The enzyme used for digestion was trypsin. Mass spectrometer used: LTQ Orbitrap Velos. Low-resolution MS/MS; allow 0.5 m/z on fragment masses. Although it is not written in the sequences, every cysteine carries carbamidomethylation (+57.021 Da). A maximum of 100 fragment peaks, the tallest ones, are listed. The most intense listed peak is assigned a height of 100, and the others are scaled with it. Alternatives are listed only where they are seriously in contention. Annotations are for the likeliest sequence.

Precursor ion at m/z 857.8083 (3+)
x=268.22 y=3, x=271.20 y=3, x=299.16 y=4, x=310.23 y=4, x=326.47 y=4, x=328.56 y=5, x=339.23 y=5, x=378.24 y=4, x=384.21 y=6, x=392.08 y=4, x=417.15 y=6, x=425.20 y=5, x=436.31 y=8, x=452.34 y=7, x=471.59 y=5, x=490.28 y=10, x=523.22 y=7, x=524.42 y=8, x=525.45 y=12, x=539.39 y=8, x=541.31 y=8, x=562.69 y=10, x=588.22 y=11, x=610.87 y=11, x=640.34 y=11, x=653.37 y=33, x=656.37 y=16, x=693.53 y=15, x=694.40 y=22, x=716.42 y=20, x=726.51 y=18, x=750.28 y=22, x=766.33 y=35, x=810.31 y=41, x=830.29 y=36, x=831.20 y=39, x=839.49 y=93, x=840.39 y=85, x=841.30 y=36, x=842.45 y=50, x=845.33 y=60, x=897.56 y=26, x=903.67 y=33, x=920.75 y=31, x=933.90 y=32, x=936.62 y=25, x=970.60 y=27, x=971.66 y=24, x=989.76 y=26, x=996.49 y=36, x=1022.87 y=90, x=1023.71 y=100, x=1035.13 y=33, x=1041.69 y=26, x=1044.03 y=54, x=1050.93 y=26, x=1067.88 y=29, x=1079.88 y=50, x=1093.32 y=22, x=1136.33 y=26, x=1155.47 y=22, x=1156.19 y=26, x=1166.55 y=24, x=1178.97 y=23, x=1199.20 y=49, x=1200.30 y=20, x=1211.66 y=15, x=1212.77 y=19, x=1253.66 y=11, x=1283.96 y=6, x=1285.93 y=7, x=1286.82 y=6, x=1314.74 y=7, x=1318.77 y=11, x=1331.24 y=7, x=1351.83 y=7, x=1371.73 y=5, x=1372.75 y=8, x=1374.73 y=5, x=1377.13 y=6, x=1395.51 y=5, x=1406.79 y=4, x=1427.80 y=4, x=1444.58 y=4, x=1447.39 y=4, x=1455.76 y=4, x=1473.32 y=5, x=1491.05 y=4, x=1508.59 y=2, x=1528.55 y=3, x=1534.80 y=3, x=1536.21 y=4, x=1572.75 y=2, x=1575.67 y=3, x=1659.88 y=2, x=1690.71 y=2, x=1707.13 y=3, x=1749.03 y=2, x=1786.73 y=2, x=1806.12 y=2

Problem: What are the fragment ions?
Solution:
* 490.28 = y(4)
* 653.37 = y(5)
* 766.33 = y(6)
* 936.62 = y(8)
* 1318.77 = y(12)
* 1044.03 = y(20)^2
* 897.56 = b(8)
* 996.49 = b(9)
* 1166.55 = b(11)
* 1253.66 = b(12)
* 1534.80 = b(15)
* 1707.13 = b(17)
* 1806.12 = b(18)
* 903.67 = b(18)^2
* 1041.69 = b(20)^2
* 1155.47 = b(22)^2
* 1199.20 = b(23)^2
* 694.40 = y(13)-18^2
* 1212.77 = y(23)-18^2

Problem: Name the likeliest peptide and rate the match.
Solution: {"ELLEPMLAVGLSPALTAVLYDLSR": 0.99}

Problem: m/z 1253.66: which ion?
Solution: m/z 1253.66: b(12), the first 12 residues (ELLEPMLAVGLS), charge 1+.